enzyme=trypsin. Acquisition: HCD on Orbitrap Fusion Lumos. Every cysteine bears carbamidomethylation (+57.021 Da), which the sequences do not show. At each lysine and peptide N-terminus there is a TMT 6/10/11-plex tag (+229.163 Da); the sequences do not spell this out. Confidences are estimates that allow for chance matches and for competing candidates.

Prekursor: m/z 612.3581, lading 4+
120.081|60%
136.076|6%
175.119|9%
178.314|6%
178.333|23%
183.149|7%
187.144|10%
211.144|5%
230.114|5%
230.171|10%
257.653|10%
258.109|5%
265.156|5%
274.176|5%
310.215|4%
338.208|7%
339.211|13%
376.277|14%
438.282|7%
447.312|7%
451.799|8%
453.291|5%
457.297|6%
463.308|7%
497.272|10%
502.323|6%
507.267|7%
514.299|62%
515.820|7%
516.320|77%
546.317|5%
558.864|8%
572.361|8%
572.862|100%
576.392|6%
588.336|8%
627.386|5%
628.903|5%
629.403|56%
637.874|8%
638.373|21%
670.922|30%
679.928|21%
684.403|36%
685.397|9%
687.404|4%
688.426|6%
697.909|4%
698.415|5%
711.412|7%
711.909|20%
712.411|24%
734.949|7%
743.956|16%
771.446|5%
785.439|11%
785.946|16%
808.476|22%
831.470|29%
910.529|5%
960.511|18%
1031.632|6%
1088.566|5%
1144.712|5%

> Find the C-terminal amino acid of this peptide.
Arginine, R.

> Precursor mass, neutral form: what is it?
First m/z − 1.00728, then × 4: 2445.403 Da.

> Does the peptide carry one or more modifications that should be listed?
Negative.

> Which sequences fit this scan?
KMALELLTQEFGIPIER
Probability correct: 0.99
Not ruled out: none

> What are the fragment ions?
b6^2: 572.862
b5^2: 516.320
y4: 514.299
imm F: 120.081
b7^2: 629.403
y6: 684.403
b8-18^2: 670.922
y7: 831.470
b10^2: 808.476
b8^2: 679.928
y8: 960.511
b9^2: 743.956
y4-17: 497.272
y4^2: 257.653
whole tag: 230.171
y1: 175.119
b4^2: 451.799
int(IP-28): 183.149
b9-18^2: 734.949
b5: 1031.632
int(TQ): 230.114
b6: 1144.712
int(QE): 258.109
y9: 1088.566
int(IP): 211.144
y5: 627.386
b12^2: 910.529

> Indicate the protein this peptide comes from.
Alanine--tRNA ligase, cytoplasmic (AARS1, P49588), residues 116 to 132.

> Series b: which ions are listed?
b4, b5, b6, b7, b8, b9, b10 and b12.

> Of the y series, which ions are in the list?
y1, y4, y5, y6, y7, y8 and y9.